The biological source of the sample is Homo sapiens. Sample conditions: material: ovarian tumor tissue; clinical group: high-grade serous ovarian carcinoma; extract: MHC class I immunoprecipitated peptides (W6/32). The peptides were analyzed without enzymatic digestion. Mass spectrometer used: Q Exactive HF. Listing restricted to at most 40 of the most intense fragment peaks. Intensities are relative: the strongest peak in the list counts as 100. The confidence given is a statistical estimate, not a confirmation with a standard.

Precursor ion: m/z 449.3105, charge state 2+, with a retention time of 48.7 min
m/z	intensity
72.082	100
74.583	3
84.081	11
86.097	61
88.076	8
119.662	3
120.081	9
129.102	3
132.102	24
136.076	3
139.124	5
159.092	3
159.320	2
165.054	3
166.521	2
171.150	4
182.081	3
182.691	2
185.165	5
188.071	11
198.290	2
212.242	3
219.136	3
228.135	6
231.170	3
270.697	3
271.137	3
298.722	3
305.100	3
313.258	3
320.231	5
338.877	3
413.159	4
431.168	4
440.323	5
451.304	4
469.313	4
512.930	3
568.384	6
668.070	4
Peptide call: VQKLVVVI [fairly high, 95%]
PTMs: none
Chemical formula: C43H80N10O10
Theoretical neutral mass: 896.6059 Da
Intensity explained: 66%
Backbone bonds with an ion: 5 of 7
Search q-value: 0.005
Source protein: Mitotic spindle assembly checkpoint protein MAD2A (MAD2L1, Q13257)
Species: Homo sapiens
Order not fixed by the main ion series: V1-Q2, K3-L4
Peaks accounted for:
72.082	100	imm V
74.583	3	?
84.081	11	imm K-17
86.097	61	imm L/I
88.076	8	?
119.662	3	?
120.081	9	?
129.102	3	?
132.102	24	y1
136.076	3	?
139.124	5	?
159.092	3	?
159.320	2	?
165.054	3	?
166.521	2	?
171.150	4	?
182.081	3	?
182.691	2	?
185.165	5	?
188.071	11	?
198.290	2	?
212.242	3	?
219.136	3	?
228.135	6	b2
231.170	3	y2
270.697	3	?
271.137	3	?
298.722	3	?
305.100	3	?
313.258	3	?
320.231	5	?
338.877	3	?
413.159	4	?
431.168	4	?
440.323	5	int. KLVV
451.304	4	b4-18
469.313	4	b4
512.930	3	?
568.384	6	b5
668.070	4	?